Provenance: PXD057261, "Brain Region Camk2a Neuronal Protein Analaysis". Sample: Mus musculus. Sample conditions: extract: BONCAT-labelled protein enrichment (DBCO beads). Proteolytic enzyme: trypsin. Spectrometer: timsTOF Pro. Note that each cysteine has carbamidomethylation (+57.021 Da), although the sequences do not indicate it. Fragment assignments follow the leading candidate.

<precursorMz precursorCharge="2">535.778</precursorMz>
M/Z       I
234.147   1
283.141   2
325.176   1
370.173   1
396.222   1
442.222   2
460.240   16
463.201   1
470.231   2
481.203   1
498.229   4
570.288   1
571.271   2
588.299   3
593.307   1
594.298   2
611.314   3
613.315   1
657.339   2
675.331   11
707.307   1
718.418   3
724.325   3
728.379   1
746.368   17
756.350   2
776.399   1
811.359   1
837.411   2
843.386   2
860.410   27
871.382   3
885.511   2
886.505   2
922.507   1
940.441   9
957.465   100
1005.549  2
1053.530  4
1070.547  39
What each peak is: 234.15 is y2, 460.24 is y4, 588.30 is y5, 675.33 is y6, 746.37 is y7, 860.41 is y8, 957.47 is y9, 396.22 is b4, 611.31 is b6, 837.41 is b8, 570.29 is y5-H2O, 571.27 is y5-NH3, 843.39 is y8-NH3, 940.44 is y9-NH3, 470.23 is y9-H2O^2, 593.31 is b6-H2O, 1070.55 is precursor, 283.14 is PNA internal, 370.17 is PNAS internal, 498.23 is PNASQ internal
Candidate sequences: {"IPNASQPESK": "firm, 99%"}
PTMs: none
Chemical formula: C45H75N13O17
Share of listed intensity explained: 87%
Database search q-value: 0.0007
Precursor neutral mass: 1069.541 Da
Cleavage: one end was not made by the enzyme
Residues the ladder does not order: P7-E8, S9-K10